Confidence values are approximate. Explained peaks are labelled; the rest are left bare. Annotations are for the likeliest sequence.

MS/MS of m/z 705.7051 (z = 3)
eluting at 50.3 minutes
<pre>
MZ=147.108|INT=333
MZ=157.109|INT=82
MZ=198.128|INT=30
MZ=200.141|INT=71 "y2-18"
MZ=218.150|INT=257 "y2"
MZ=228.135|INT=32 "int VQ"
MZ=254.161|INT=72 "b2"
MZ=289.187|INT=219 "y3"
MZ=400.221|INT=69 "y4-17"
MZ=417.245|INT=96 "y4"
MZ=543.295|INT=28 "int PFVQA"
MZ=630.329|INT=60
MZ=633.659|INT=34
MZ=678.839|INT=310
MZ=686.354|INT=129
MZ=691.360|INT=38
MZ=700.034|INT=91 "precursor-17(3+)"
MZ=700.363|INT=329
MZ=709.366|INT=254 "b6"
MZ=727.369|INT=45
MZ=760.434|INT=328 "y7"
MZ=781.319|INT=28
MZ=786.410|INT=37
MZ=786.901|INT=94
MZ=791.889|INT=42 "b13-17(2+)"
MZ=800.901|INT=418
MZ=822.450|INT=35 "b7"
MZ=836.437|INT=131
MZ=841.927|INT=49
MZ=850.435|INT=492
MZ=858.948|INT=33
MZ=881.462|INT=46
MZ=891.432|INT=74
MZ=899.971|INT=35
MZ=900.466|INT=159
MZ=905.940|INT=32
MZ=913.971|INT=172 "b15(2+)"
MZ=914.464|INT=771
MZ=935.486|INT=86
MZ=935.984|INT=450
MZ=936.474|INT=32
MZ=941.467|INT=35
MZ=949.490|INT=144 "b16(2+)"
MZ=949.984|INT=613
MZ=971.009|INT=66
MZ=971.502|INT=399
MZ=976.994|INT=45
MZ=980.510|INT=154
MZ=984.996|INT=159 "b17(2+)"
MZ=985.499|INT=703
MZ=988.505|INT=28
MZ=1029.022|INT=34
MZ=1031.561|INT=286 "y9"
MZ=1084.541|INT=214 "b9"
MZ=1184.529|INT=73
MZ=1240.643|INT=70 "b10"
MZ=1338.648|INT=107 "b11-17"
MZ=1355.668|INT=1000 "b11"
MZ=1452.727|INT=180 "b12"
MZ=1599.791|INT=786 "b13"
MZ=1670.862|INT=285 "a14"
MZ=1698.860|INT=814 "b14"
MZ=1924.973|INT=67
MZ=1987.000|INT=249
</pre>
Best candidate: RPTPQELFDRDPFVQAAK (very strong)
Mods: none; Elemental formula: C95H147N27O28; Precursor mass error: +1.2 ppm; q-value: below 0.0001; Protein: MEK2 (mek2, A0A8S8ZHY0); Location: 313-330; Neutral mass: 2114.093 Da; Residues the ladder does not order: R1-P2, T3-E6, F8-D9

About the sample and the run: The sample was sourced from Sordaria macrospora. Experimental condition: strain: R19027 (wild type); genotype: wild type; genome: PRJNA391581; material: mycelium; time: 7 days; medium: BMM liquid medium; method: trypsin digestion, pH 8. Enzyme: trypsin.